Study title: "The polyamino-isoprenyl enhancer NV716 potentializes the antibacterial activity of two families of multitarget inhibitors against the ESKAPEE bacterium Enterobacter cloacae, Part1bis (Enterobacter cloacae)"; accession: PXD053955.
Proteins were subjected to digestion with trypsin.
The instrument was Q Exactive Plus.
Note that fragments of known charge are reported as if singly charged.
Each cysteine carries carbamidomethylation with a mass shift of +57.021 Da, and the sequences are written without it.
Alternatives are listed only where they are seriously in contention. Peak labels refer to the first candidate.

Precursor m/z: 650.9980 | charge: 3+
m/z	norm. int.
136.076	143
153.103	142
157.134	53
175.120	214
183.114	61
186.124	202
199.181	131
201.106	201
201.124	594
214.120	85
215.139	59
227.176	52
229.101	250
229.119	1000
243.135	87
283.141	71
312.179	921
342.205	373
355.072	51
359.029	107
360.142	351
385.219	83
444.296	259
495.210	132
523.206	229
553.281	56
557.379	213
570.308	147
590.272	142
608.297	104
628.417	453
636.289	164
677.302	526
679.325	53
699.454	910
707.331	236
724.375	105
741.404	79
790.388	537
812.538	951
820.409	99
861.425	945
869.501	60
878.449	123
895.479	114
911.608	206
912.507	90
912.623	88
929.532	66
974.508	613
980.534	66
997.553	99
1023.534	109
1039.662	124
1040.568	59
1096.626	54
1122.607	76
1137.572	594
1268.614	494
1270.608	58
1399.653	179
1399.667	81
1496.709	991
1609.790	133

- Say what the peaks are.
  136.076 [Y immonium], 175.120 [y1], 199.181 [int IL-CO], 201.106 [int PM-CO], 201.124 [a2], 215.139 [int EI-CO], 227.176 [int IL], 229.101 [int PM], 229.119 [b2], 243.135 [int EI], 312.179 [y2], 342.205 [b3], 360.142 [int PMM], 523.206 [int PMMY], 590.272 [y4], 636.289 [int PMMYL], 677.302 [y5], 707.331 [int PMMYLA], 790.388 [y6], 861.425 [y7], 974.508 [y8], 1137.572 [y9], 1268.614 [y10], 1399.653 [y11], 1496.709 [y12], 1609.790 [y13]

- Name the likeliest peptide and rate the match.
  VEILPMMYLALSYDHR
ID confidence: 0.99

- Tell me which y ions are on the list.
  y1, y2, y4, y5, y6, y7, y8, y9, y10, y11, y12 and y13.